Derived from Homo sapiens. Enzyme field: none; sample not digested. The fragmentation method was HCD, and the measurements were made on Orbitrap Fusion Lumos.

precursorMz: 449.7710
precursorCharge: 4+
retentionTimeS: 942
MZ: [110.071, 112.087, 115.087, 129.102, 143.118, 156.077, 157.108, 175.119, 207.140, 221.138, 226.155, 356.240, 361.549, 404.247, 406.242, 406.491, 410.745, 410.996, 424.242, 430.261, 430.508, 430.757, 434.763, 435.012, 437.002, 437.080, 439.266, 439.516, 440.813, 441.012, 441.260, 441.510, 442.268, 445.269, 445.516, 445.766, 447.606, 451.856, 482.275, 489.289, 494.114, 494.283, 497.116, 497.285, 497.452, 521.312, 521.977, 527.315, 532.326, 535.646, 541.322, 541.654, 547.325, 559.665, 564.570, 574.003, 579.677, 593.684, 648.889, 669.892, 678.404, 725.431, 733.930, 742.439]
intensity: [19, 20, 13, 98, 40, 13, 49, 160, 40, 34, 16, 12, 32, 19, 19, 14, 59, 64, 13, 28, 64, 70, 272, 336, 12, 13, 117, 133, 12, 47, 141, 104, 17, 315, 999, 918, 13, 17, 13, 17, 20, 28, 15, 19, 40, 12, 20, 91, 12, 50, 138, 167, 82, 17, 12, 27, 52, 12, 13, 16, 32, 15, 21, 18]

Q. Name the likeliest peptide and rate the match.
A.
  RRQPKYPRKSAPRR: 98%

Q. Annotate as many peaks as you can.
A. y1 at 175.119, y11++ at 678.404, y12++ at 742.439, y13+++ at 547.325, y13++++ at 410.745, b2++ at 157.108, b3++ at 221.138, b8+++ at 361.549, b9+++ at 404.247, b12+++ at 489.289, b13+++ at 541.322, y11-NH3++ at 669.892, b3-NH3 at 424.242, b6-H2O++ at 406.242, p-H2O++++ at 445.269, p-NH3++++ at 445.516, R-NH3 immonium at 112.087, y13++++ 13C at 410.996, p-NH3++++ 13C at 445.766, b13+++ 13C at 541.654